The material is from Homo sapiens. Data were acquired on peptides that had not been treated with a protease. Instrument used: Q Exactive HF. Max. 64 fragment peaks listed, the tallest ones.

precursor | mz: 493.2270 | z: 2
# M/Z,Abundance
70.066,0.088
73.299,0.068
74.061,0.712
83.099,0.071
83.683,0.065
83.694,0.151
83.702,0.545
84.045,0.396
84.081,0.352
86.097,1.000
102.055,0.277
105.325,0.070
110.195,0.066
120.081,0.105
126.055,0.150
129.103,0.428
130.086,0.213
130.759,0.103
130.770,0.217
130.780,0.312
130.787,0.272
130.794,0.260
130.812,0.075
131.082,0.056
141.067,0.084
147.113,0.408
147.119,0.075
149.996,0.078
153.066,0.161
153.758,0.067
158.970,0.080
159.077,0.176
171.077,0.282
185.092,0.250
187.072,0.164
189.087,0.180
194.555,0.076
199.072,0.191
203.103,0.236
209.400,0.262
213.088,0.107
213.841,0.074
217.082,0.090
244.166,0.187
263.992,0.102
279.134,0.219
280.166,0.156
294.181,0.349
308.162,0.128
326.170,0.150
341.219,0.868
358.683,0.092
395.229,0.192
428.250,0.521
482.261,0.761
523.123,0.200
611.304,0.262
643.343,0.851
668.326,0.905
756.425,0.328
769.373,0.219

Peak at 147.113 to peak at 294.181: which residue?
Gap of 147.068 observed, consistent with residue mass 147.068 for phenylalanine (F).

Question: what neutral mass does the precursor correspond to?
A neutral mass of 984.439 Da follows from (m/z − 1.00728) × 2.

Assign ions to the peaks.
- y1 +K, 147.113
- y2 +F, 294.181
- y3 +T, 395.229
- y4 +S, 482.261
- y5 +E, 611.304
- y6 +G, 668.326
- y7 +T, 769.373
- b2 +ES, 217.082
- y1-H2O, 129.103
- y1-NH3, 130.086
- b2-H2O, 199.072
- a1, 102.055
- a2, 189.087
- Imm-T, 74.061
- Imm-E-H2O, 84.045
- Imm-K-NH3, 84.081
- Imm-F, 120.081

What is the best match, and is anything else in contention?
1. ESTGESTFK | 99%